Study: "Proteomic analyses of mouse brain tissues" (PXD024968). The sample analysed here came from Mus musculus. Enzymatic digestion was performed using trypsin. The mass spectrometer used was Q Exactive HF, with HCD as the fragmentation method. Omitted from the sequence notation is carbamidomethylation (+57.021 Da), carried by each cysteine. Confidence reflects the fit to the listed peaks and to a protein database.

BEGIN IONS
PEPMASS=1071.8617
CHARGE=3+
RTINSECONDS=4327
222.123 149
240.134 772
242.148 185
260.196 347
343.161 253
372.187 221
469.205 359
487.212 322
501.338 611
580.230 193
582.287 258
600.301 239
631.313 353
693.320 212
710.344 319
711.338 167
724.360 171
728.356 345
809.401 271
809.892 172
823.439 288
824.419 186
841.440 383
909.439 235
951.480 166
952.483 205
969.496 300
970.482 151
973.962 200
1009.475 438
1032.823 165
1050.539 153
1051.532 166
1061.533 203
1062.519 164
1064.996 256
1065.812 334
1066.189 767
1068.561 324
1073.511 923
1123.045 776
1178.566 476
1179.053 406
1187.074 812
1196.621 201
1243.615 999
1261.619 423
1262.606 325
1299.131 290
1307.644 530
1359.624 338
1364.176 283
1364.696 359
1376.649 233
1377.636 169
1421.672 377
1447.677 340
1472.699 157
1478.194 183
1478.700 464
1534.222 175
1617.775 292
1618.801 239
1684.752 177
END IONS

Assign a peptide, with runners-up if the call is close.
  EKNDLQLQVQAEAEGLADAEERCDQLIK (99%)

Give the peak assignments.
- 240.13: b_2-H2O
- 242.15: int. LQ
- 260.20: y_2
- 343.16: int. NDL
- 372.19: b_3
- 469.21: b_4-H2O
- 487.21: b_4
- 501.34: y_4
- 582.29: b_5-H2O
- 600.30: b_5
- 631.31: y_10 2+
- 710.34: b_6-H2O
- 711.34: b_6-NH3
- 724.36: y_12 2+
- 728.36: b_6
- 809.40: y_14 2+
- 823.44: b_7-H2O
- 824.42: b_7-NH3
- 841.44: b_7
- 909.44: y_16 2+
- 951.48: b_8-H2O
- 952.48: b_8-NH3
- 969.50: b_8
- 973.96: y_17 2+
- 1009.48: y_18 2+
- 1050.54: b_9-H2O
- 1051.53: b_9-NH3
- 1061.53: y_8
- 1065.00: y_19-NH3 2+
- 1066.19: parent-NH3 3+
- 1068.56: b_9
- 1073.51: y_19 2+
- 1123.05: y_20 2+
- 1178.57: y_21-NH3 2+
- 1187.07: y_21 2+
- 1196.62: b_10
- 1243.62: y_22 2+
- 1261.62: y_10
- 1299.13: y_23-NH3 2+
- 1307.64: y_23 2+
- 1359.62: y_11-NH3
- 1364.18: y_24 2+
- 1376.65: y_11
- 1421.67: y_25 2+
- 1447.68: y_12
- 1478.70: y_26 2+
- 1534.22: b_27 2+
- 1617.78: y_14

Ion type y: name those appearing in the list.
y2, y4, y8, y10, y11, y12, y14, y16, y17, y18, y19, y20, y21, y22, y23, y24, y25 and y26.

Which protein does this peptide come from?
Myosin-2 (Myh2, G3UW82), residues 890 to 917.

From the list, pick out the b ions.
b3, b4, b5, b6, b7, b8, b9, b10 and b27.